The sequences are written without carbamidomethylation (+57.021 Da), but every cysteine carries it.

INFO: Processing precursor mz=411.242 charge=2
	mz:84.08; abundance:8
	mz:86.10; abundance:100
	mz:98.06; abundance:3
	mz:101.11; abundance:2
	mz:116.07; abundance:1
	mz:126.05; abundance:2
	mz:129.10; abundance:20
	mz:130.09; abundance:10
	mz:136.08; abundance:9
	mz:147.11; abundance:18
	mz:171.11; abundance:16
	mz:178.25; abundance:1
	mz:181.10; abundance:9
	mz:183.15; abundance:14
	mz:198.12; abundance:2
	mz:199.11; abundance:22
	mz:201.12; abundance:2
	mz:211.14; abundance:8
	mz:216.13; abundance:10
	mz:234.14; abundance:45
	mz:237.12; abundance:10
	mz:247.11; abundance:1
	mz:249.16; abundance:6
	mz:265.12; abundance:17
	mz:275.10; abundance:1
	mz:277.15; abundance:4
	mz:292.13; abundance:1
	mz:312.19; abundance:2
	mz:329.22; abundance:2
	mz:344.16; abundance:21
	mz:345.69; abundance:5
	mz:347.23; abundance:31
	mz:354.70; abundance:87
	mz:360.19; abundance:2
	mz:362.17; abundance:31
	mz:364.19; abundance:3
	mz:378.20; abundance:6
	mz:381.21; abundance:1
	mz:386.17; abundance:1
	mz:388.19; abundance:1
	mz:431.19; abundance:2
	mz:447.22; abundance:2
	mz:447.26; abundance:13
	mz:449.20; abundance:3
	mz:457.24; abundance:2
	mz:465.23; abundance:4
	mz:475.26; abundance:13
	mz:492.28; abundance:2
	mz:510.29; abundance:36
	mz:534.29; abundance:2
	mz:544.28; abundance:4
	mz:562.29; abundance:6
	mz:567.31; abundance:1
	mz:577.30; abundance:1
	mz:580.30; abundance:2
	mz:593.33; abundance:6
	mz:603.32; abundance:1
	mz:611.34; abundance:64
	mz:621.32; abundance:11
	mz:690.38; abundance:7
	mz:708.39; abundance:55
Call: LPTYLSK, confident
Modifications: none; Elemental formula: C39H64N8O11; Calculated mass: 820.4695 Da; Share of listed intensity explained: 94%; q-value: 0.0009; Neutral mass: 820.469 Da; Stretches of unproven order: none
Peak assignments:
| m/z | ion |
|---|---|
| 84.08 | imm K-17 |
| 86.10 | imm L/I |
| 101.11 | imm K |
| 129.10 | y1-18 |
| 130.09 | y1-17 |
| 136.08 | imm Y |
| 147.11 | y1 |
| 171.11 | int. PT-28 |
| 181.10 | int. PT-18 |
| 183.15 | a2 |
| 199.11 | int. PT |
| 201.12 | int. LS |
| 211.14 | b2 |
| 216.13 | y2-18 |
| 234.14 | y2 |
| 237.12 | int. TY-28 |
| 247.11 | int. TY-18 |
| 249.16 | int. YL-28 |
| 265.12 | int. TY |
| 277.15 | int. YL |
| 312.19 | b3 |
| 329.22 | y3-18 |
| 344.16 | int. PTY-18 |
| 345.69 | y6-18^2+ |
| 347.23 | y3 |
| 354.70 | y6^2+ |
| 360.19 | int. TYL-18 |
| 362.17 | int. PTY |
| 364.19 | int. YLS |
| 378.20 | int. TYL |
| 447.26 | a4 |
| 457.24 | b4-18 |
| 465.23 | int. TYLS |
| 475.26 | b4 |
| 492.28 | y4-18 |
| 510.29 | y4 |
| 562.29 | int. PTYLS |
| 593.33 | y5-18 |
| 611.34 | y5 |
| 690.38 | y6-18 |
| 708.39 | y6 |

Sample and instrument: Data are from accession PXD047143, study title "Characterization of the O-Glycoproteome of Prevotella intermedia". The sample was sourced from Prevotella intermedia ATCC 25611 = DSM 20706. Recorded for this sample: strain: ATCC 25611. The proteins underwent trypsin digestion. Analysis was carried out on Orbitrap Fusion Lumos.